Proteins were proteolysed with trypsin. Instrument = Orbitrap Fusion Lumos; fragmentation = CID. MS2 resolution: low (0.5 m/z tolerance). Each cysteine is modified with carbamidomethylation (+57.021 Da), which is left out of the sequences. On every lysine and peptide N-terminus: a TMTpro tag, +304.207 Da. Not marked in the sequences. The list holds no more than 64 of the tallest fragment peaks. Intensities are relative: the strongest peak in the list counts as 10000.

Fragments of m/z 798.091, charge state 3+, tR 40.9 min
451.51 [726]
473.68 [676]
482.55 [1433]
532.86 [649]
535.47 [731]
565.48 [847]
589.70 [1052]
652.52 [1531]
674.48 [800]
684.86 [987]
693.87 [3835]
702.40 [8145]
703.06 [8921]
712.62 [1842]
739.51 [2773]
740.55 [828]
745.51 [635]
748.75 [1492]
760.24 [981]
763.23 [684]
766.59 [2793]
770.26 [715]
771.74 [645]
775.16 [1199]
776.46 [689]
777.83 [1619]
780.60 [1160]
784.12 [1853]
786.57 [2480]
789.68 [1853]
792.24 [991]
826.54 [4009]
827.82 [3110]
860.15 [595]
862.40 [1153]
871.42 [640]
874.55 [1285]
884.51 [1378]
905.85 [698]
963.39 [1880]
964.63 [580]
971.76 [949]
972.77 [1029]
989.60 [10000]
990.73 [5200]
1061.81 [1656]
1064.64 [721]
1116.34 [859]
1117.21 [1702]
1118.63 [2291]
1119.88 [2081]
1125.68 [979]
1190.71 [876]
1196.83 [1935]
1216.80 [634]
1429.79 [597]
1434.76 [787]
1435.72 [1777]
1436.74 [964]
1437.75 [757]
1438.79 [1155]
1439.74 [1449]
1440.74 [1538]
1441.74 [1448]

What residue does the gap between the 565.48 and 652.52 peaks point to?
A residue mass of 87.03, that of serine (S), matches the observed gap of 87.04.

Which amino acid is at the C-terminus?
Lysine, symbol K.

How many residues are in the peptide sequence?
Peptide length = 16 residues.

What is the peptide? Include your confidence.
QQIAEDPELTHSSSNK
Assignment confidence: firm, 99%

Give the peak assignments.
451.51 [y1] | 565.48 [y2] | 652.52 [y3] | 739.51 [y4] | 826.54 [y5] | 482.55 [y6 2+] | 1064.64 [y7] | 532.86 [y7 2+] | 589.70 [y8 2+] | 702.40 [y10 2+] | 760.24 [y11 2+] | 860.15 [y13 2+] | 674.48 [b3] | 745.51 [b4] | 874.55 [b5] | 989.60 [b6] | 1429.79 [b10] | 784.12 [b11 2+] | 827.82 [b12 2+] | 775.16 [b11-H2O 2+] | 971.76 [b15 2+ or y15-H2O 2+] | 792.24 [prec-H2O 3+] | 740.55 [y4 13C] | 990.73 [b6 13C]

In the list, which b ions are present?
b3, b4, b5, b6, b10, b11 and b12.

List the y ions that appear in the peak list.
y1, y2, y3, y4, y5, y6, y7, y8, y10, y11 and y13.